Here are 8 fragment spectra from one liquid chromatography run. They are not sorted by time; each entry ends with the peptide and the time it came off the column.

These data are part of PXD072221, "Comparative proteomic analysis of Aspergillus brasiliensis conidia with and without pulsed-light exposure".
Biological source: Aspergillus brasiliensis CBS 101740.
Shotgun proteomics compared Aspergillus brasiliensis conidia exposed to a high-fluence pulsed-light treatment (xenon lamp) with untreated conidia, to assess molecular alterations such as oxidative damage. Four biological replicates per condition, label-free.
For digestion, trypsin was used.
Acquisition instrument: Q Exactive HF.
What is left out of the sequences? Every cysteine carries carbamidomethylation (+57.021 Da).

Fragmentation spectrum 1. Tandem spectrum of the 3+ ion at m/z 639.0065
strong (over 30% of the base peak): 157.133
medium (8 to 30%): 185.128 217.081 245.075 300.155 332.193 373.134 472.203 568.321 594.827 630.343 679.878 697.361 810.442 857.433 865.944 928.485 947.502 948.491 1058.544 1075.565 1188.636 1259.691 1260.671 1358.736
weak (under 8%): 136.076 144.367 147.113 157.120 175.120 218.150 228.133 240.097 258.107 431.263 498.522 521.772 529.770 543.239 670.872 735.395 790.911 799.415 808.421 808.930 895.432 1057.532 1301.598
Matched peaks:
147.113 → y1 +K
218.150 → y2 +A
332.193 → y3 +N
431.263 → y4 +V
568.321 → y5 +H
697.361 → y6 +E
810.442 → y7 +L
947.502 → y8 +H
1075.565 → y9 +Q
1188.636 → y10 +L
594.827 → y10²⁺
1259.691 → y11 +A
630.343 → y11²⁺
1358.736 → y12 +V
679.878 → y12²⁺
808.421 → y14²⁺ +EQ
865.944 → y15²⁺ +D
185.128 → b2 +AL
300.155 → b3 +D
1058.544 → y9-NH3
529.770 → y9-NH3²⁺
670.872 → y12-H2O²⁺
735.395 → y13-NH3²⁺
799.415 → y14-H2O²⁺
857.433 → y15-NH3²⁺
157.133 → a2
217.081 → int. DE-CO
228.133 → int. QV
240.097 → int. EQ-H2O
245.075 → int. DE
258.107 → int. EQ
373.134 → int. DEQ
472.203 → int. DEQV
Potential peptides:
* ALDEQVALQHLEHVNAK	99%
Elution time: 42.5 minutes

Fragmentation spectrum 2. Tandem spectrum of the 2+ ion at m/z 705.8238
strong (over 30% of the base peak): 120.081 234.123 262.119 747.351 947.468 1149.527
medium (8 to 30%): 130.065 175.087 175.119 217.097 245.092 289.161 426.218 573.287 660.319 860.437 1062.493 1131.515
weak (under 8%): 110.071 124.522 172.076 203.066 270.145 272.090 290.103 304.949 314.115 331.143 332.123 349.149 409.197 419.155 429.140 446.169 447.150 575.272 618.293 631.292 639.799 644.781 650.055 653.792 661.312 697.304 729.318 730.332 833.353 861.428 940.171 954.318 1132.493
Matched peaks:
175.119 → y1 +R
289.161 → y2 +N
426.218 → y3 +H
573.287 → y4 +F
660.319 → y5 +S
747.351 → y6 +S
860.437 → y7 +L
947.468 → y8 +S
1062.493 → y9 +D
1149.527 → y10 +S
575.272 → y10²⁺
262.119 → b2 +NF
349.149 → b3 +S
409.197 → y3-NH3
730.332 → y6-NH3
1131.515 → y10-H2O
1132.493 → y10-NH3
639.799 → y11-H2O²⁺
245.092 → b2-NH3
331.143 → b3-H2O
332.123 → b3-NH3
446.169 → b4-H2O
447.150 → b4-NH3
234.123 → a2
697.304 → prec-NH3²⁺
203.066 → int. SD
110.071 → imm(H)
120.081 → imm(F)
Potential peptides:
* NFSDSLSSFHNR	99%
Elution time: 35.5 minutes

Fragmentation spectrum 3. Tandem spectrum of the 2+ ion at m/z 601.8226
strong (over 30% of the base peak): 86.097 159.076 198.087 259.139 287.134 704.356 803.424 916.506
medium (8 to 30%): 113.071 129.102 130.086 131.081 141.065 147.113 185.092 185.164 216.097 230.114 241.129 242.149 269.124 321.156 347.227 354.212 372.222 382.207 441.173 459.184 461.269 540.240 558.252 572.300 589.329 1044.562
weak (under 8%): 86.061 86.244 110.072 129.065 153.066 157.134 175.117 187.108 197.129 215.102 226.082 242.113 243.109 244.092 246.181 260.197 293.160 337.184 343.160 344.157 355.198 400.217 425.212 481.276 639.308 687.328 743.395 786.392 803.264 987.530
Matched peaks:
147.113 → y1 +K
246.181 → y2 +V
347.227 → y3 +T
461.269 → y4 +N
589.329 → y5 +Q
704.356 → y6 +D
803.424 → y7 +V
916.506 → y8 +L
1044.562 → y10 +GA
159.076 → b2 +GT
216.097 → b3 +G
287.134 → b4 +A
400.217 → b5 +L
129.102 → y1-H2O
130.086 → y1-NH3
572.300 → y5-NH3
687.328 → y6-NH3
786.392 → y7-NH3
141.065 → b2-H2O
198.087 → b3-H2O
269.124 → b4-H2O
382.207 → b5-H2O
481.276 → b6-H2O
131.081 → a2
259.139 → a4
372.222 → a5
129.065 → int. GA
187.108 → int. VD-CO
215.102 → int. VD
230.114 → int. TGA
242.149 → int. GAL
243.109 → int. QN
244.092 → int. DQ
343.160 → int. VDQ
344.157 → int. QNT
459.184 → int. DQNT
86.097 → imm(L/I)
Potential peptides:
* GTGALVDQNTVK	99%
Elution time: 21.8 minutes

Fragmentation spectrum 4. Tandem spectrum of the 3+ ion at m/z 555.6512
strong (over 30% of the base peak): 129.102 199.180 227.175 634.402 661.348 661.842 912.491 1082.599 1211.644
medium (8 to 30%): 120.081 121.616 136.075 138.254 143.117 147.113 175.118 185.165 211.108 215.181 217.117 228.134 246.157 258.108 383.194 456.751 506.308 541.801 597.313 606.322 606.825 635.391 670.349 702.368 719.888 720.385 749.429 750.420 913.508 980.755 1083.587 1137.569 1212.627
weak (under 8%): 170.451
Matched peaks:
175.118 → y1 +R
246.157 → y2 +A
506.308 → y4 +FI
634.402 → y5 +K
749.429 → y6 +D
912.491 → y7 +Y
456.751 → y7²⁺
1082.599 → y9 +GI
541.801 → y9²⁺
1211.644 → y10 +E
606.322 → y10²⁺
670.349 → y11²⁺ +Q
719.888 → y12²⁺ +V
227.175 → b2 +IL
597.313 → y10-H2O²⁺
661.348 → y11-H2O²⁺
661.842 → y11-NH3²⁺
199.180 → a2
228.134 → int. VQ
258.108 → int. QE
120.081 → imm(F)
136.075 → imm(Y)
606.825 → y10²⁺ 13C
720.385 → y12²⁺ 13C
Potential peptides:
* ILVQEGIYDKFIAR	99%
Elution time: 59.8 minutes

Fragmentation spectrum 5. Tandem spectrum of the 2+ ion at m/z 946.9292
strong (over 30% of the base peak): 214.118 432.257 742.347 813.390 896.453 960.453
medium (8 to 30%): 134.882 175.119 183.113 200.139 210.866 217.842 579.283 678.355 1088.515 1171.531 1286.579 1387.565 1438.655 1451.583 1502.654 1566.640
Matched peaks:
175.119 → y1 +R
432.257 → y4 +SGI
579.283 → y5 +M[Oxidation]
742.347 → y6 +Y
813.390 → y7 +A
960.453 → y8 +F
1088.515 → y9 +Q
1566.640 → y13
214.118 → b2 +VN
678.355 → y6-CH4SO
896.453 → y8-CH4SO
1286.579 → y11-CH4SO
1502.654 → y13-CH4SO
Potential peptides:
* VNLDTDM[Oxidation]QFAYM[Oxidation]SGIR	99%
Elution time: 53.9 minutes

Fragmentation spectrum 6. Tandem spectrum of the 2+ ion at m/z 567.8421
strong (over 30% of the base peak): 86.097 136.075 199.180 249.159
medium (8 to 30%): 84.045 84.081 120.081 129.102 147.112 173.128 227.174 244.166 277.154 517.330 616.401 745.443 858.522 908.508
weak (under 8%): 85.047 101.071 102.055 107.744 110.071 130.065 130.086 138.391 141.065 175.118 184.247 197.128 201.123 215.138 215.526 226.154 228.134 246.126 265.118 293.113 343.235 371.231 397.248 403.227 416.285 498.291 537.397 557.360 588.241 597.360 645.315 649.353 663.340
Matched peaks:
147.112 → y1 +K
416.285 → y4 +GLV
517.330 → y5 +T
616.401 → y6 +V
745.443 → y7 +E
908.508 → y8 +Y
227.174 → b2 +LI
129.102 → y1-H2O
130.086 → y1-NH3
199.180 → a2
173.128 → int. VT-CO
201.123 → int. VT
249.159 → int. IY-CO
265.118 → int. YE-CO
277.154 → int. IY
293.113 → int. YE
84.045 → imm(E-H2O)
84.081 → imm(K-NH3)
86.097 → imm(L/I)
102.055 → imm(E)
136.075 → imm(Y)
Potential peptides:
* LIYEVTGLVK	99%
Elution time: 58.8 minutes

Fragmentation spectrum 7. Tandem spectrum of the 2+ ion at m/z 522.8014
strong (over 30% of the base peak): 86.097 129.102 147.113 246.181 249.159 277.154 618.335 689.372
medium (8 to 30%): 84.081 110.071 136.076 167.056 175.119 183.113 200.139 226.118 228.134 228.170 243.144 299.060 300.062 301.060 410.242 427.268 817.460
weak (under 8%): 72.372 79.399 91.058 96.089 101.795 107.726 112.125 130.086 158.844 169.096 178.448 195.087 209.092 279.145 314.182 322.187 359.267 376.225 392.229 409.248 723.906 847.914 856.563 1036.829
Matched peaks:
175.119 → y1 +R
322.187 → y2 +F
618.335 → y5 +PAQ
689.372 → y6 +A
817.460 → y7 +K
228.134 → b2 +LN
427.268 → b4 +KA
410.242 → b4-NH3
200.139 → a2
314.182 → int. NKA
84.081 → imm(K-NH3)
86.097 → imm(L/I)
Potential peptides:
* LNKAPAQFR	99%
Elution time: 11.6 minutes

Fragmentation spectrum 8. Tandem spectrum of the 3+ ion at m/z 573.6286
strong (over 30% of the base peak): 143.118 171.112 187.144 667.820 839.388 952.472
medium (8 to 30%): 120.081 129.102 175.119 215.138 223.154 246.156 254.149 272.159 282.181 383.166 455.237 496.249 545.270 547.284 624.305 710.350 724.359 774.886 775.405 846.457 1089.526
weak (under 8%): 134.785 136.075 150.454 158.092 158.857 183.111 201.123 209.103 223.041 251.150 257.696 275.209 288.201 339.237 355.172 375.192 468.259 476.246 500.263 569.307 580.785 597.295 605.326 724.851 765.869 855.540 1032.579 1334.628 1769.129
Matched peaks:
175.119 → y1 +R
246.156 → y2 +A
476.246 → y4 +TE
547.284 → y5 +A
710.350 → y6 +Y
839.388 → y7 +E
952.472 → y8 +I
1089.526 → y9 +H
545.270 → y9²⁺
580.785 → y10²⁺ +A
624.305 → y11²⁺ +S
1334.628 → y12 +S
667.820 → y12²⁺
724.359 → y13²⁺ +I
774.886 → y14²⁺ +T
171.112 → b2 +GI
272.159 → b3 +T
158.092 → y1-NH3
254.149 → b3-H2O
143.118 → a2
183.111 → int. IS-H2O
187.144 → int. IT-CO
201.123 → int. IS
209.103 → int. AH
215.138 → int. IT
223.154 → int. HI-CO
251.150 → int. HI
383.166 → int. SSAH
136.075 → imm(Y)
Potential peptides:
* GITISSAHIEYATEAR	99%
Elution time: 40.5 minutes